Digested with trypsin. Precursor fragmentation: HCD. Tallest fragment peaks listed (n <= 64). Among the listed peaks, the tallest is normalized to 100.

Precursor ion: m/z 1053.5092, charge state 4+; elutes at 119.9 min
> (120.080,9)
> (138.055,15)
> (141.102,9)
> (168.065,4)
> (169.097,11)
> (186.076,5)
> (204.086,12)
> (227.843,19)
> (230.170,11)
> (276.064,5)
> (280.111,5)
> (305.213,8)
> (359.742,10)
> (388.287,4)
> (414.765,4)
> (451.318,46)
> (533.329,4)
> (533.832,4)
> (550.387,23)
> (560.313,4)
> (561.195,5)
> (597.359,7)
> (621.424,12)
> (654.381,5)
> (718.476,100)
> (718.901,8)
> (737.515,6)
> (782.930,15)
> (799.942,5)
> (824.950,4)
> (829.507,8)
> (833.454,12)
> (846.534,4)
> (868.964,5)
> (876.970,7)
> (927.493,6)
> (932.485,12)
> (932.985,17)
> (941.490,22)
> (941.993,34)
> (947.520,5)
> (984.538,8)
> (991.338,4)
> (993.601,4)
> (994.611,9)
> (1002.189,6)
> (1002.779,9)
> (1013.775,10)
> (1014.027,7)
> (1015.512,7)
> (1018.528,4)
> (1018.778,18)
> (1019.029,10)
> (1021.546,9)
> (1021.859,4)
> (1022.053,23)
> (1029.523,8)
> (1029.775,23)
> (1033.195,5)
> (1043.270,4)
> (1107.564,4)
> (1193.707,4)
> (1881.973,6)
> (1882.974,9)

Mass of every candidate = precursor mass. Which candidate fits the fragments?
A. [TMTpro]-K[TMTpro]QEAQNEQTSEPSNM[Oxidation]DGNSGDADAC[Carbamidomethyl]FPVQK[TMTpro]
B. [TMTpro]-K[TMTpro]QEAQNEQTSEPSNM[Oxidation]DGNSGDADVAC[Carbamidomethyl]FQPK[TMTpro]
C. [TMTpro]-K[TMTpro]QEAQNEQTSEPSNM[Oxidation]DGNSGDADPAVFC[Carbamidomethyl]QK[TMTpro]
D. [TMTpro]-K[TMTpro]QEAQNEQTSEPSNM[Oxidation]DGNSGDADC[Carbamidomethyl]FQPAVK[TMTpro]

D = [TMTpro]-K[TMTpro]QEAQNEQTSEPSNM[Oxidation]DGNSGDADC[Carbamidomethyl]FQPAVK[TMTpro]. b and y ions matched to peaks: 13 for A, 13 for B, 13 for C and 19 for D.

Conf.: 99%
Annotated peaks:
mz,ion
120.080,imm(F)
141.102,internal-PA-CO
169.097,internal-PA
276.064,internal-DC[Carbamidomethyl]
305.213,cleaved tag
359.742,y4++
451.318,y1+
533.329,b4++
533.832,b4++ isotope
550.387,y2+
561.195,internal-PSNM[Oxidation]D
597.359,b5++
621.424,y3+
654.381,b6++
718.476,y4+
718.901,b7++
737.515,b1+
782.930,b8++
829.507,y5-NH3+
833.454,b9++
846.534,y5+
876.970,b10++
932.485,b11-H2O++
932.985,b11-NH3++
941.490,b11++
941.993,b11++ isotope
993.601,y6+
994.611,b3+
1193.707,b5+
1881.973,b11+
1882.974,b11+ isotope